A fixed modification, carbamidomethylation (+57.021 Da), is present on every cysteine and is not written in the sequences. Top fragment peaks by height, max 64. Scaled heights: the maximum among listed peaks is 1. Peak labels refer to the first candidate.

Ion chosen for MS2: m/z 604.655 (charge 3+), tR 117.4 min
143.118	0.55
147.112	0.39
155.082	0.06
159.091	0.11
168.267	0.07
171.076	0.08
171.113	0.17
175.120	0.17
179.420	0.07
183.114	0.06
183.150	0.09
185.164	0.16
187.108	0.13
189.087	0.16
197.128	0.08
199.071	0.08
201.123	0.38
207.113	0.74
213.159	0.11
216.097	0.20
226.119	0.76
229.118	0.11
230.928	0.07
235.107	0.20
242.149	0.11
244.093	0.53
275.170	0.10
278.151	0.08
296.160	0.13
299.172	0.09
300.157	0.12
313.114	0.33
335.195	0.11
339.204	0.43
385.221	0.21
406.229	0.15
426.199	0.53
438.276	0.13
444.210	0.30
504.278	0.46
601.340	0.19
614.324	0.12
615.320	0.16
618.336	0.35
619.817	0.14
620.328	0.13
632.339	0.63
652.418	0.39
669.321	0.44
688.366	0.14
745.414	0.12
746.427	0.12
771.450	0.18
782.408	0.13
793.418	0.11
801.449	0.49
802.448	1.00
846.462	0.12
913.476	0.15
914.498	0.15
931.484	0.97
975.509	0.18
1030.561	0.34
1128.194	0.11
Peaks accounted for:
147.112  y1 +K
275.170  y2 +Q
504.278  y4 +TQ
632.339  y5 +Q
745.414  y6 +L
802.448  y7 +G
931.484  y8 +E
1030.561  y9 +V
244.093  b2 +NE
444.210  b4 +SL
669.321  b6 +PQ
782.408  b7 +L
385.221  y3-H2O
614.324  y5-H2O
615.320  y5-NH3
913.476  y8-H2O
313.114  b3-H2O
426.199  b4-H2O
216.097  a2
143.118  internal-GL-CO
171.113  internal-GL
183.114  internal-SL-H2O
185.164  internal-LV-CO
201.123  internal-SL
213.159  internal-LV
226.119  internal-PQ
229.118  internal-VE
242.149  internal-QL
299.172  internal-GLQ
300.157  internal-EGL
339.204  internal-LPQ
Peptide matches:
  NESLPQLVEGLQTQQK [secure]
Modifications: none; Share of listed intensity explained: 65%; Backbone bonds with an ion: 11 of 15; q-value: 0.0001; Protein: Uncharacterized protein (Bd0895, Q6MPG0); Position in protein: 348-363; Organism: Bdellovibrio bacteriovorus

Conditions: Recorded for this sample: organism: Bdellovibrio bacteriovorus; material: cells; extract: whole cell extract; method: Q Exactive, HCD, 120 min gradient. Proteins were subjected to digestion with trypsin. Fragmentation = HCD.